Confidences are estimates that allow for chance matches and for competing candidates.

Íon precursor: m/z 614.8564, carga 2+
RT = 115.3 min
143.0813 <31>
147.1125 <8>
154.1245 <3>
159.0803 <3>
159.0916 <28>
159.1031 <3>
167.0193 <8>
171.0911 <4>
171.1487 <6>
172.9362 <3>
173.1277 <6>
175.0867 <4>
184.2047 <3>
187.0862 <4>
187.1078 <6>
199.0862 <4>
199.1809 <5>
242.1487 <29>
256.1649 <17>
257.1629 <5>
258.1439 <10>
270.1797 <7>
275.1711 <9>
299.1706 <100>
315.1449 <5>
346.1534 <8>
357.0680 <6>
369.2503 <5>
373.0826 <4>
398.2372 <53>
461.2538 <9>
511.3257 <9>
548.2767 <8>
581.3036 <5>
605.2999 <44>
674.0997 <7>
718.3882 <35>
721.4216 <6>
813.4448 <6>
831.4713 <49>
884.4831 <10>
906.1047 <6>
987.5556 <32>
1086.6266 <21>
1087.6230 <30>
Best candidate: [+43.0058]-VVGVLLGSWQK [0.90]
PTMs: carbamylation on the N-terminus; Calculated monoisotopic mass: 1227.6976 Da; Precursor error: +0.6 ppm; Bonds covered: 10 of 10; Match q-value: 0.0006; Organism: Rattus norvegicus; Precursor neutral mass: 1227.698 Da
Fragment matches: {"143.08": "b1", "147.11": "y1", "159.09": "imm(W)", "242.15": "b2", "256.16": "internal VGV", "258.14": "y2-NH3", "270.18": "internal GVL", "275.17": "y2", "299.17": "b3", "315.14": "internal WQ", "369.25": "internal VGVL", "398.24": "b4", "461.25": "y3", "511.33": "b5", "548.28": "y4", "605.30": "y5", "718.39": "y6", "831.47": "y7", "987.56": "y9", "1086.63": "y10"}

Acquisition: Sample organism: Rattus norvegicus. The proteins had been digested by trypsin. The measurements used Q Exactive as the mass spectrometer and HCD for fragmentation.